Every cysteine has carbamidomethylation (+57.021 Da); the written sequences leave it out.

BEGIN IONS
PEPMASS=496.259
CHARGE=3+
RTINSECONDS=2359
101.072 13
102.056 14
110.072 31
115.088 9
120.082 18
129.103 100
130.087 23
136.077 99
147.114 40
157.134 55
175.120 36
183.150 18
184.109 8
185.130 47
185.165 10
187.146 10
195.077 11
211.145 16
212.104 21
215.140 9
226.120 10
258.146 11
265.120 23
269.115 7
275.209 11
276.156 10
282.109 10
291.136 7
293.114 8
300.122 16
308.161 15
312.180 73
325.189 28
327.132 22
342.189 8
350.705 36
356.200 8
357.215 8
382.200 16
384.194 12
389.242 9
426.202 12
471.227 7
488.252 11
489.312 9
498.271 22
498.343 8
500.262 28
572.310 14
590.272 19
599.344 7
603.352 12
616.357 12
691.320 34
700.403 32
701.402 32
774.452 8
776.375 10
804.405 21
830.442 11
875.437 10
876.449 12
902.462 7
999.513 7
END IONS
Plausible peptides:
#1 NPIYPSDPNDVKK, probability 99%
Explained intensity: 44%; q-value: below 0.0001; Taxon: Candida albicans; Neutral mass: 1485.755 Da; Order not shown by the fragments: N1-P2, S6-D7, N9-V11
Peak assignments: y1 147.11, y2 275.21, y5 603.35, y6 700.40, y6^2+ 350.71, y8 902.46, y9 999.51, y9^2+ 500.26, b2 212.10, b3 325.19, b4 488.25, y1-H2O 129.10, y1-NH3 130.09, y6-NH3^2+ 342.19, b2-NH3 195.08, b3-NH3 308.16, b4-NH3 471.23, a2 184.11, internal-PSD-H2O 282.11, internal-PSD 300.12, internal-DPN 327.13, internal-PNDV 426.20, imm. Y 136.08

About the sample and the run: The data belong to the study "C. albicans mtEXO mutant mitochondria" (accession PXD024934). organism=Candida albicans. The digestion used trypsin. Instrument used: LTQ Orbitrap Elite. Fragmentation used: HCD.